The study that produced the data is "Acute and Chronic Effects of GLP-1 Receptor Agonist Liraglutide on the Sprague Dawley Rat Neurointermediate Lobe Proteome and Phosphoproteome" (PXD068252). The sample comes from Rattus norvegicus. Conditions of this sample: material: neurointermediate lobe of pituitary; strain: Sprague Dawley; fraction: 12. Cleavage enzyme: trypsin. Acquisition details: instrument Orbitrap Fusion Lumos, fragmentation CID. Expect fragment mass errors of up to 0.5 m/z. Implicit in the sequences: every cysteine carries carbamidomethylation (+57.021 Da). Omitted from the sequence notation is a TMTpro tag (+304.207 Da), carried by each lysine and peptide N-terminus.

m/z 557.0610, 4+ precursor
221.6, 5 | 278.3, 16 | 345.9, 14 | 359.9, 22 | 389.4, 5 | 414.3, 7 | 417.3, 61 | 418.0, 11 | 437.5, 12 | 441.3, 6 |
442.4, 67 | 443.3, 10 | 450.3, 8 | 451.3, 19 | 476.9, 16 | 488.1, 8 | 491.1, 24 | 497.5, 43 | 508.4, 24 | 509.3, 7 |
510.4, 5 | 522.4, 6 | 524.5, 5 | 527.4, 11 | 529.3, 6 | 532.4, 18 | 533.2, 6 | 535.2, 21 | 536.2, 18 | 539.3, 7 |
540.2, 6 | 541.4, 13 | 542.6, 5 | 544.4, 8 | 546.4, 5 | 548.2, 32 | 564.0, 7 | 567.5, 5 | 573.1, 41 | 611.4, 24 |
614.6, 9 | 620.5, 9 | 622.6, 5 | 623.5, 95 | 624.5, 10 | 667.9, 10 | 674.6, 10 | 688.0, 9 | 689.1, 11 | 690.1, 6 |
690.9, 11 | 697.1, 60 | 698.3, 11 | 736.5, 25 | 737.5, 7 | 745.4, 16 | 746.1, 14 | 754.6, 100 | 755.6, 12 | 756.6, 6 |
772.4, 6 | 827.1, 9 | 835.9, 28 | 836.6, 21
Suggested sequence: HLYDFTGTLHLDGK (prob. 99%)
Chemical formula: C90[13C]14H159N21[15N]4O28
Calculated mass: 2224.2137 Da
Intensity explained: 67%
Bond coverage: 12 of 13
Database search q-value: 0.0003
Measured neutral mass: 2224.215 Da
Assigned peaks:
- y1, 451.3
- y2, 508.4
- y4, 736.5
- y5++, 437.5
- y7++, 544.4
- y8++, 573.1
- y10++, 697.1
- y11++, 754.6
- y12++, 835.9
- b1, 442.4
- b2++, 278.3
- b3++, 359.9
- b4++, 417.3
- b5++, 491.1
- b6++, 541.4
- b8++, 620.5
- b10++, 745.4
- b10+++, 497.5
- b8-H2O++, 611.4
- b9-H2O++, 667.9
- a1, 414.3
- a2, 527.4
- y3 or y9++, 623.5
- b1 M+1, 443.3
- y2 M+1, 509.3
- y4 M+1, 737.5